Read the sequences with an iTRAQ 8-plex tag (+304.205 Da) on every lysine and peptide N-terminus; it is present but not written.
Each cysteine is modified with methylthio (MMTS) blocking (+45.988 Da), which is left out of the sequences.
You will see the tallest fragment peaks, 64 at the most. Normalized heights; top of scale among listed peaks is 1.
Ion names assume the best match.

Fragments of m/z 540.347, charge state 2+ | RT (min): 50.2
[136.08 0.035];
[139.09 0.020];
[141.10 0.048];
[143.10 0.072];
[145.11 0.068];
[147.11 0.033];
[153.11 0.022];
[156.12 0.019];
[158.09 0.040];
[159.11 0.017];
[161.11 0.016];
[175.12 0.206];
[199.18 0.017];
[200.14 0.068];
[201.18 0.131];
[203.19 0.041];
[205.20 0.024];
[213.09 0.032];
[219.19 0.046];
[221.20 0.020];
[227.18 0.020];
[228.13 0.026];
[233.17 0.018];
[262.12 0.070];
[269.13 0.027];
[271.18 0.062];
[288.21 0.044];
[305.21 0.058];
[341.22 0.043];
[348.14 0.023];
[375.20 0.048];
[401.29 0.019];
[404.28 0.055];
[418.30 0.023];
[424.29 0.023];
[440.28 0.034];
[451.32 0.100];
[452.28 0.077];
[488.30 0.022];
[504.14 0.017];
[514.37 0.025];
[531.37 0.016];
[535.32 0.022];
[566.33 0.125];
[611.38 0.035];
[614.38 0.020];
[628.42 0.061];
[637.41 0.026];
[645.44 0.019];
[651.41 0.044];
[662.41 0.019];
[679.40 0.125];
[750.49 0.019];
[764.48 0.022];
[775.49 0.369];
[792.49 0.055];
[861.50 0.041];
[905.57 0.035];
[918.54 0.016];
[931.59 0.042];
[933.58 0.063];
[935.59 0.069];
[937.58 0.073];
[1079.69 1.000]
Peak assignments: 175.12 = y1 +R; 288.21 = y2 +L; 401.29 = y3 +L; 662.41 = y6 +FGG; 418.30 = b1 +L; 679.40 = b4 +FGG; 792.49 = b5 +L; 905.57 = b6 +L; 158.09 = y1-NH3; 271.18 = y2-NH3
First choice: LFGGLLR
Match confidence: 0.80
Not ruled out: other (0.20)

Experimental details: organism=Homo sapiens. enzyme=trypsin. The data come from TripleTOF 5600.